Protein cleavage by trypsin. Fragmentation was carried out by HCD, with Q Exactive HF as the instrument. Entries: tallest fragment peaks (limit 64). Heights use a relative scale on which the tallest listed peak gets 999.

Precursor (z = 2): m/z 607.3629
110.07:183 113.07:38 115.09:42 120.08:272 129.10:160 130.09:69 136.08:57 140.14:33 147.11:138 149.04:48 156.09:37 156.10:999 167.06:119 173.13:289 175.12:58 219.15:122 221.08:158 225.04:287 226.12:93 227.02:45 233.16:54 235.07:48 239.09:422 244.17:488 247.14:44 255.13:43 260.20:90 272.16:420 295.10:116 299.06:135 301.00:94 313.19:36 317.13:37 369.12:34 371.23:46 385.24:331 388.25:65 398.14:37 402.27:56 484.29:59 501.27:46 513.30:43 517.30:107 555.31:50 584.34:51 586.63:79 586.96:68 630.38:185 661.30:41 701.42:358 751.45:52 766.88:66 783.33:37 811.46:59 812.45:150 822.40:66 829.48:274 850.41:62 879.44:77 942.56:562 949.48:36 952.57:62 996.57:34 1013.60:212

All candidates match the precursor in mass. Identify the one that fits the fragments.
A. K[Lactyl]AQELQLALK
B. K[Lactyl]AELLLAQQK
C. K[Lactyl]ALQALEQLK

Answer: C
Matching the b and y ions to the spectrum gives 5 for A, 4 for B and 13 for C.

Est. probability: 0.90
Ions assigned: 129.10 y1-H2O, 130.09 y1-NH3, 147.11 y1, 173.13 a1, 244.17 a2, 255.13 b2-NH3, 260.20 y2, 272.16 b2, 313.19 int ALQ, 371.23 y3-NH3, 385.24 b3, 388.25 y3, 513.30 b4, 517.30 y4, 584.34 b5, 630.38 y5, 701.42 y6, 811.46 y7-H2O, 812.45 y7-NH3, 829.48 y7, 942.56 y8, 996.57 y9-NH3, 1013.60 y9